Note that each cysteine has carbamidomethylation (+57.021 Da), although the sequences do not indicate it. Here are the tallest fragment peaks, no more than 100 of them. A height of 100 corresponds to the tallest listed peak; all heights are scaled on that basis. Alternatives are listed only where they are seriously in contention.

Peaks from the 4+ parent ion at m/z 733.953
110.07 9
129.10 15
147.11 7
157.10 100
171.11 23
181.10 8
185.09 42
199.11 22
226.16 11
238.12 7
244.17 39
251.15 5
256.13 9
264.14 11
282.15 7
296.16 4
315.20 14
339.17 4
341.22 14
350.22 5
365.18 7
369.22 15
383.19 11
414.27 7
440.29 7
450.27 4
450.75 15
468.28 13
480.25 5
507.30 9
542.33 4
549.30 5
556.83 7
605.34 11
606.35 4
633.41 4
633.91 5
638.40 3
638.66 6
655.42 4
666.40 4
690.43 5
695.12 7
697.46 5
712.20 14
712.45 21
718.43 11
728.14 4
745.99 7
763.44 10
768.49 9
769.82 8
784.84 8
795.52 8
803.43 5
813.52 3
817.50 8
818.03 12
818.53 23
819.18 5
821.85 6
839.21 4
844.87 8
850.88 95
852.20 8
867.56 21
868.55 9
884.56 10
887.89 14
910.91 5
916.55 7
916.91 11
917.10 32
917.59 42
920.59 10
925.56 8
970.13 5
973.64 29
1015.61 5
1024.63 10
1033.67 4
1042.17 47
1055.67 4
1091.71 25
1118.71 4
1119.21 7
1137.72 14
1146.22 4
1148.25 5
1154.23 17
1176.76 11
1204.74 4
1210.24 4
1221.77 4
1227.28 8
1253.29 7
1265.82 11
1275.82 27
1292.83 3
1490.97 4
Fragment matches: y1 = 147.11, y2 = 244.17, y3 = 315.20, y4 = 414.27, y5 = 542.33, y6 = 655.42, y8 = 925.56, y9 = 1024.63, y10 = 1137.72, y11 = 1265.82, y11++ = 633.41, y12++ = 697.46, y14++ = 768.49, y15++ = 818.03, y16++ = 867.56, y17++ = 917.10, y18++ = 973.64, y19++ = 1042.17, y19+++ = 695.12, y20++ = 1091.71, y20+++ = 728.14, y21++ = 1148.25, y22++ = 1176.76, y22+++ = 784.84, y23++ = 1227.28, y23+++ = 818.53, y24++ = 1275.82, y24+++ = 850.88, y25+++ = 884.56, y26+++ = 916.91, y27++++ = 712.20, b2 = 185.09, b3 = 282.15, b4 = 383.19, b5 = 480.25, y1-H2O = 129.10, y2-H2O = 226.16, y19-NH3++ = 1033.67, b3-H2O = 264.14, b4-H2O = 365.18, a2 = 157.10, int GL = 171.11, int PT-H2O = 181.10, int PT = 199.11, int PTG-H2O = 238.12, int HL = 251.15, int PTG = 256.13, int PPT = 296.16, int LQV = 341.22, int LVH = 350.22, int PTGL = 369.22, int PTGLV = 468.28, int PTGLVH = 605.34, Imm-H = 110.07, y11++ M+1 = 633.91, y27++++ M+1 = 712.45, y17++ M+1 = 917.59
First choice: SPPTPTGLVHLVVVAAKKLVNRLQVAPK (confident, 99%)
Mods: none | Molecular formula: C135H234N38O34 | Calculated mass: 2931.7750 Da | Matched intensity: 77% | Backbone bonds with an ion: 25 of 27 | Protein: Uncharacterized protein KIAA2013 (KIAA2013, Q8IYS2) | Protein positions: 251-278 | Species: Homo sapiens

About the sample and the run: Source species: Homo sapiens. The peptides come from proteins digested with trypsin. MS/MS fragmentation: HCD.